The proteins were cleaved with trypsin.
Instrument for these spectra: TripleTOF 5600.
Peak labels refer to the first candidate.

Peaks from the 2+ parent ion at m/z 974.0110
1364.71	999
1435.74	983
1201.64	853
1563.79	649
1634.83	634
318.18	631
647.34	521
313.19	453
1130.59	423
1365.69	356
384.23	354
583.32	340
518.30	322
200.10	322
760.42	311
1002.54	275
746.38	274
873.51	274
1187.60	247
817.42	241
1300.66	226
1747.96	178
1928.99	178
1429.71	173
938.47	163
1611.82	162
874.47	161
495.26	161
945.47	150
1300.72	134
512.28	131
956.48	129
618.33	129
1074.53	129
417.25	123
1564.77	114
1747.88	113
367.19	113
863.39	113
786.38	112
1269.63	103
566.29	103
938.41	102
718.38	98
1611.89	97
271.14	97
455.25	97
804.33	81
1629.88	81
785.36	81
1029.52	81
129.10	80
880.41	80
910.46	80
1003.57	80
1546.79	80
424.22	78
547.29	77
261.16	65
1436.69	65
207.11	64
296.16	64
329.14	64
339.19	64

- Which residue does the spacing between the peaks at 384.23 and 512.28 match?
  Here the gap is 128.05, a match for glutamine (Q) with its residue mass of 128.06.

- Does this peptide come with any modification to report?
  No.

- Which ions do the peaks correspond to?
  261.16 y(2) +NK | 318.18 y(3) +G | 417.25 y(4) +V | 518.30 y(5) +T | 647.34 y(6) +E | 760.42 y(7) +L | 873.51 y(8) +L | 1002.54 y(9) +E | 1130.59 y(10) +Q | 1201.64 y(11) +A | 1364.71 y(12) +Y | 1435.74 y(13) +A | 718.38 y(13)^2 | 1563.79 y(14) +Q | 1634.83 y(15) +A | 874.47 y(16)^2 +L | 200.10 b(2) +AQ | 313.19 b(3) +L | 384.23 b(4) +A | 512.28 b(5) +Q | 583.32 b(6) +A | 746.38 b(7) +Y | 817.42 b(8) +A | 945.47 b(9) +Q | 1074.53 b(10) +E | 1187.60 b(11) +L | 1429.71 b(13) +LE | 1629.88 b(15) +TV | 1546.79 y(14)-NH3 | 296.16 b(3)-NH3 | 367.19 b(4)-NH3 | 495.26 b(5)-NH3 | 566.29 b(6)-NH3 | 1611.82 b(15)-H2O | 271.14 int. AQA

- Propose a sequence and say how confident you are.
  - AQLAQAYAQELLETVGNK 0.99

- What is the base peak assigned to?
  The identity of the m/z 1364.71 peak is y(12): the last 12 residues (YAQELLETVGNK), charge 1+.

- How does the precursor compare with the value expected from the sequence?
  The calculated m/z equals 974.0127; accordingly, the error equals -1.8 ppm.